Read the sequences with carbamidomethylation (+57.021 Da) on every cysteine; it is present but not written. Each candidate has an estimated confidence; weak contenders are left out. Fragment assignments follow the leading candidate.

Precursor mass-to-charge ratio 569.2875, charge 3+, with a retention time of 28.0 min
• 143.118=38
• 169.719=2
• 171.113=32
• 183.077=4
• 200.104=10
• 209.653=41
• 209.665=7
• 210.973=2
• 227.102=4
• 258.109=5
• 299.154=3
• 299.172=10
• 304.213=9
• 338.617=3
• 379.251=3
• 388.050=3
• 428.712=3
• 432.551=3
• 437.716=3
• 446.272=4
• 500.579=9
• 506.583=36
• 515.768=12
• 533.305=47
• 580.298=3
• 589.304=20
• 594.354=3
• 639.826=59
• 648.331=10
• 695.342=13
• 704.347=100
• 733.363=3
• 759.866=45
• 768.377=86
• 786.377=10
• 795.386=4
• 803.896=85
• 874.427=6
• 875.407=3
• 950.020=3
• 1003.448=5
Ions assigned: 446.272 [y4] | 533.305 [y5] | 648.331 [y6] | 874.427 [y8] | 437.716 [y8^2] | 515.768 [y9^2] | 589.304 [y10^2] | 639.826 [y11^2] | 704.347 [y12^2] | 768.377 [y13^2] | 803.896 [y14^2] | 171.113 [b2] | 299.172 [b3] | 428.712 [y8-18^2] | 580.298 [y10-18^2] | 695.342 [y12-18^2] | 759.866 [y13-17^2] | 795.386 [y14-17^2] | 143.118 [a2] | 200.104 [internal AQ] | 227.102 [internal PE] | 258.109 [internal QE]
Ranking:
* VAQETFRPEN(+0.98)STIGR - secure, 99%
Modified residues: deamidation on N10
Theoretical neutral mass: 1704.8431 Da
Precursor error: -1.4 ppm
Matched intensity: 80%
Cleavages seen: 10 of 14
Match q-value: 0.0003
Measured neutral mass: 1704.841 Da

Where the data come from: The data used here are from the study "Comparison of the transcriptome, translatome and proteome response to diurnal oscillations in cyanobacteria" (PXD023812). The sample derives from Synechocystis sp. PCC 6803 substr. GT-I. The sample: strain: PCC 6803 substrain GT-I; material: cells; medium: BG-11; setting: turbidostat photobioreactor, artificial day-night light regime, 7% CO2. The protease used was trypsin. Mass spectrometer Q Exactive HF, fragmentation HCD.